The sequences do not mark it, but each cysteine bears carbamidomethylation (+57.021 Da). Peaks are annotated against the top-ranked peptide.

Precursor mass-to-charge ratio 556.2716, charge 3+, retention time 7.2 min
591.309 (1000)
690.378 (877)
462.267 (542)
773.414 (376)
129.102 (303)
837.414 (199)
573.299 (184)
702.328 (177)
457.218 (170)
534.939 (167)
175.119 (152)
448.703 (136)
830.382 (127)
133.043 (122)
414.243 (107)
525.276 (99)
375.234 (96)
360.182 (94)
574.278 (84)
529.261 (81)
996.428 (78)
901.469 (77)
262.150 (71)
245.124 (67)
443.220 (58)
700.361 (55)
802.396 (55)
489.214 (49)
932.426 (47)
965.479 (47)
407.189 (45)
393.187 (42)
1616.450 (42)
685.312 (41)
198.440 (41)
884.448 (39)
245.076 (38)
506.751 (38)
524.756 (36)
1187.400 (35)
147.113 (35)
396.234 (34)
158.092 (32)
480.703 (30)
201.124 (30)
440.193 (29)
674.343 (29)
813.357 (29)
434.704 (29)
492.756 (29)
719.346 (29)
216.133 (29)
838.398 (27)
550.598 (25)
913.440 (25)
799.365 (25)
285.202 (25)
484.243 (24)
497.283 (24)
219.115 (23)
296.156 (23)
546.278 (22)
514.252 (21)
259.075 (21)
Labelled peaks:
y1 175.119
y2 262.150
y3 375.234
y4 462.267
y5 591.309
y5^2 296.156
y6 690.378
y7 837.414
y8 965.479
b2 285.202
b3 414.243
b4 574.278
b5 702.328
b6 830.382
b7^2 489.214
y1-17 158.092
y2-17 245.124
y5-18 573.299
y7-64 773.414
y8-64 901.469
b3-18 396.234
b5-17 685.312
b6-17 813.357
b6-17^2 407.189
b7-17^2 480.703
a4 546.278
a5 674.343
a6 802.396
precursor-64^3 534.939
precursor-17^3 550.598
internal-SL 201.124
immonium C(cam) 133.043
Suggested sequence: RKECQQM(+15.99)VESLSR, probability 99%
Modified residues: oxidation on M7
Chemical formula: C65H115N23O24S2
Theoretical neutral mass: 1665.7927 Da
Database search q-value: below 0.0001
Species: Sordaria macrospora
Order not shown by the fragments: R1-K2

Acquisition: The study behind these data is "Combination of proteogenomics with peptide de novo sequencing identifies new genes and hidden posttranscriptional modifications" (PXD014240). The analysed material came from Sordaria macrospora. Enzyme: trypsin.